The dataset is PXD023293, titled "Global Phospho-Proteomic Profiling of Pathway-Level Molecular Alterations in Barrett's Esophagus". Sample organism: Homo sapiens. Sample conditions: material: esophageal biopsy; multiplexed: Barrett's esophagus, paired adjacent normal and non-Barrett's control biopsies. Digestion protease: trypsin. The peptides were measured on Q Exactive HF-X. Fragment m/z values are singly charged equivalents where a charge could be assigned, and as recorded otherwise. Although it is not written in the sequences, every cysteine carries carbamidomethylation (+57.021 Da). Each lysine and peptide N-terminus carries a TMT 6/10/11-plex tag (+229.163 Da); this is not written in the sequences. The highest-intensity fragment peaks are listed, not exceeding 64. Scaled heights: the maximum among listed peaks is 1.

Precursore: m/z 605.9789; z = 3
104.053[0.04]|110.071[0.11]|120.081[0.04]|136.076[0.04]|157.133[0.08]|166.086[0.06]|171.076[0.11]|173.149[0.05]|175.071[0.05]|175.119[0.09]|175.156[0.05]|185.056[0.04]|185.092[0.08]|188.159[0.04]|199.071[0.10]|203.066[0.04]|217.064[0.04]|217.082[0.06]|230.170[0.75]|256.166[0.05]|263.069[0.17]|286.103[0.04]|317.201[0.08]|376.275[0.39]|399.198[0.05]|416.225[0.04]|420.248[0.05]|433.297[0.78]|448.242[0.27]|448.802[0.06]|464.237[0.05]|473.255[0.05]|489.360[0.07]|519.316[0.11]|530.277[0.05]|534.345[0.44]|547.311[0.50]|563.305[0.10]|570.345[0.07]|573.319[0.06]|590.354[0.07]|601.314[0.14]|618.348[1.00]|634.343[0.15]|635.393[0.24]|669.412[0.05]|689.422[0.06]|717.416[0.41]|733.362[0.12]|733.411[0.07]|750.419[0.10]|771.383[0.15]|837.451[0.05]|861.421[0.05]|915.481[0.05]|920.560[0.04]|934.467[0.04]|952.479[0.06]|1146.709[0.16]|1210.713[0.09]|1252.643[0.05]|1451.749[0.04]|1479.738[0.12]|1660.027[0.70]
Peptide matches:
  SMVAVM(+15.99)DSDTTGK (prob. 99%)
Chemical formula: C69[13C]8H132N16[15N]2O27S2
Monoisotopic mass: 1814.9160 Da
Share of listed intensity explained: 64%
Cleavages seen: 12 of 12
Protein: Calpain small subunit 1 (CAPNS1, P04632)
Position in protein: 146-158
Protein's organism: Homo sapiens
Observed mass: 1814.915 Da
Stretches of unproven order: none
Fragment matches: 104.053 [immonium M], 175.071 [int. DS-CO], 185.056 [int. DS-H2O], 199.071 [int. DT-H2O], 203.066 [int. DS], 217.082 [int. DT], 230.170 [cleaved tag], 263.069 [int. M(+15.99)D], 317.201 [b1], 376.275 [y1], 420.248 [a2], 433.297 [y2], 448.242 [b2], 519.316 [a3], 534.345 [y3], 547.311 [b3], 590.354 [a4], 618.348 [b4], 635.393 [y4], 689.422 [a5], 717.416 [b5], 750.419 [y5], 837.451 [y6], 915.481 [b7-CH4SO], 934.467 [y7-H2O], 952.479 [y7]